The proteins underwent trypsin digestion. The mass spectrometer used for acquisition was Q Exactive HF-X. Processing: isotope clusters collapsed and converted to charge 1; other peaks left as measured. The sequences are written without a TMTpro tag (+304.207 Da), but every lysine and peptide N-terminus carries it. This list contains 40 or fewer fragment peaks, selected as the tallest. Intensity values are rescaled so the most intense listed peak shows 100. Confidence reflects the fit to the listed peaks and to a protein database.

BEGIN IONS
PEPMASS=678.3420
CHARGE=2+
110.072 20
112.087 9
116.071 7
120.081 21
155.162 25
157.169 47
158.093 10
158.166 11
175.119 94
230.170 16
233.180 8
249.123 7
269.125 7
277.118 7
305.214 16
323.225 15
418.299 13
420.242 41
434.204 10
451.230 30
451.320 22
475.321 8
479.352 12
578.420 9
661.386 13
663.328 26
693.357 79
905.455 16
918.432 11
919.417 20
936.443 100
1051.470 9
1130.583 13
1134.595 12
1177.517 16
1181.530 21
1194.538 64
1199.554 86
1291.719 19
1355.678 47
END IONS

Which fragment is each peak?
175.12 -> y1 +R, 451.23 -> y3 +FE, 693.36 -> y5 +LE, 936.44 -> y7 +QD, 420.24 -> b1 +N[Deamidated], 663.33 -> b3 +QD, 905.46 -> b5 +LE, 158.09 -> y1-17, 434.20 -> y3-17, 918.43 -> y7-18, 919.42 -> y7-17, 1355.68 -> parent, 249.12 -> int(EF-28), 277.12 -> int(EF), 112.09 -> immonium R-17, 120.08 -> immonium F, 305.21 -> cleaved tag

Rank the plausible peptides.
N[Deamidated]QDLEFER [probable]

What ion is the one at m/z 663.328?
m/z 663.328, ion b3, the first 3 residues (NQD), charge 1+.

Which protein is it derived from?
Cytoplasmic aconitate hydratase (ACO1, P21399), residues 142 to 149.

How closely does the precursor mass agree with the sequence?
The mass error is +0.4 ppm, as the calculated m/z is 678.3418.

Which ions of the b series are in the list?
b1, b3 and b5.